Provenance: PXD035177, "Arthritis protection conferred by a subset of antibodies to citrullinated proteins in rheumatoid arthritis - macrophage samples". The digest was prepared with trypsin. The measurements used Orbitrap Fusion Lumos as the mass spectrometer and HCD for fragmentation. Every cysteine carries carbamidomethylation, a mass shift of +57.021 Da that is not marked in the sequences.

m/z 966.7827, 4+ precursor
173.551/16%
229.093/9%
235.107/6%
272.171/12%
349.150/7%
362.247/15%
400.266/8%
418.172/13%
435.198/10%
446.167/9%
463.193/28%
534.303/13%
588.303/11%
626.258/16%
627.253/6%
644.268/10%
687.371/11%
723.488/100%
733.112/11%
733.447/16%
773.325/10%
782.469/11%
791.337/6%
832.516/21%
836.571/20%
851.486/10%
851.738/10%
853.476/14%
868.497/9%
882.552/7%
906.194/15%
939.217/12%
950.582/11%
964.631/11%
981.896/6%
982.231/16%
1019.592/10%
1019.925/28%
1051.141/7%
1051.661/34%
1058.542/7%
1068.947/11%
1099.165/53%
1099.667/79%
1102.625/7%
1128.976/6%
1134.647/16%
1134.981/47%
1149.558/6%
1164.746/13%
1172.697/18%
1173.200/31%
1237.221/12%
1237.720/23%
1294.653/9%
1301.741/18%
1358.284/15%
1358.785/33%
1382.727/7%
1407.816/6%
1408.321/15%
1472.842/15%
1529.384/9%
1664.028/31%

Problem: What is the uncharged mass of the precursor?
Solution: 3863.102 Da, i.e. (m/z − 1.00728) × 4.

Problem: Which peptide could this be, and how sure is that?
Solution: {"FSNNPTFLEVLEEFPSLHVPAAFLLSQLPILKPR": 0.99}

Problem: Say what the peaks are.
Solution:
int(NN) 229.093
b2 235.107
y2 272.171
b3 349.150
y6++ 362.247
y3 400.266
a4 435.198
b4-NH3 446.167
b4 463.193
int(PSLHV) 534.303
int(PTFLE) 588.303
b6-NH3 644.268
int(PTFLEV) 687.371
y6 723.488
y20+++ 733.112
y20+++ 13C 733.447
b7-NH3 791.337
y15++ 832.516
y7 836.571
y17++ 950.582
y8 964.631
y26+++ 981.896
y26+++ 13C 982.231
y27+++ 1019.592
y27+++ 13C 1019.925
y9 1051.661
y20++ 1099.165
y20++ 13C 1099.667
y30+++ 1134.647
y30+++ 13C 1134.981
b10 1149.558
y10 1164.746
y21++ 1172.697
y21++ 13C 1173.200
y22++ 1237.221
y22++ 13C 1237.720
y23++ 1301.741
y24++ 1358.284
y24++ 13C 1358.785
y25++ 1407.816
y25++ 13C 1408.321
y15 1664.028

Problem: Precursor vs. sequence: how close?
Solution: The theoretical value, m/z 966.7829, yields a relative error of -0.2 ppm.

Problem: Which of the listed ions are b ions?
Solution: b2, b3, b4 and b10.

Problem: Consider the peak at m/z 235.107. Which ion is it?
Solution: The signal at m/z 235.107 corresponds to b2, namely the first 2 residues (FS), charge 1+.